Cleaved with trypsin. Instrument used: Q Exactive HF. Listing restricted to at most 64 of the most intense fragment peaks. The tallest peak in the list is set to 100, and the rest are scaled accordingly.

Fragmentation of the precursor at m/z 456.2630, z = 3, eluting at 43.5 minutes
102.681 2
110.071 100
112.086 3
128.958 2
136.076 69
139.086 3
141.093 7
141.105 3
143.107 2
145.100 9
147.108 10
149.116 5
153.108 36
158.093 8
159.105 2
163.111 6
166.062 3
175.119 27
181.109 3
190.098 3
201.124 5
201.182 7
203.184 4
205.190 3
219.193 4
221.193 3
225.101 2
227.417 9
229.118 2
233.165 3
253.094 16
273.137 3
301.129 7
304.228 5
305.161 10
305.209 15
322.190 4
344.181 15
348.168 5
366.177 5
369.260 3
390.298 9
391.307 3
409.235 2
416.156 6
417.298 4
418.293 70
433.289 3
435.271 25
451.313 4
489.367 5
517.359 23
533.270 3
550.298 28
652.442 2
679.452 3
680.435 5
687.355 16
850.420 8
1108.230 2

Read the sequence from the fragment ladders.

For the precursor at m/z 456.2630 in charge state 3+, the neutral mass is 1365.767 Da.

From a start of water plus a proton (19.018), the y ions read from the C-terminal end:
y1 175.119: +156.101 = R
y2 322.190: +147.071 = F
y3 435.271: +113.081 = L/I
y4 550.298: +115.027 = D
y5 687.355: +137.057 = H
y6 850.420: +163.065 = Y
Whole peptide (MH+) minus the last y ion: 516.35 = a gap (could be L/I + V, after taking off the terminal +304.21, in either order)

b ladder from the N-terminus, baseline proton = 1.007:
b1 418.293: +417.286 = L/I with the terminal +304.21
b2 517.359: +99.066 = V
b3 680.435: +163.076 = Y

Assigned peptide (+304.21)-LVYHDLFR, theoretical mass 1365.771 Da. The ladders do not distinguish L from I.

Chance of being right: 0.99
Peak assignments: 110.071 = H immonium, 112.086 = R-NH3 immonium, 136.076 = Y immonium, 158.093 = y1-NH3, 175.119 = y1, 201.124 = internal DL-CO, 229.118 = internal DL, 253.094 = internal HD, 301.129 = internal YH, 305.161 = y2-NH3, 322.190 = y2, 344.181 = y5++, 366.177 = internal HDL, 390.298 = a1, 416.156 = internal YHD, 418.293 = b1, 435.271 = y3, 489.367 = a2, 517.359 = b2, 533.270 = y4-NH3, 550.298 = y4, 652.442 = a3, 680.435 = b3, 687.355 = y5, 850.420 = y6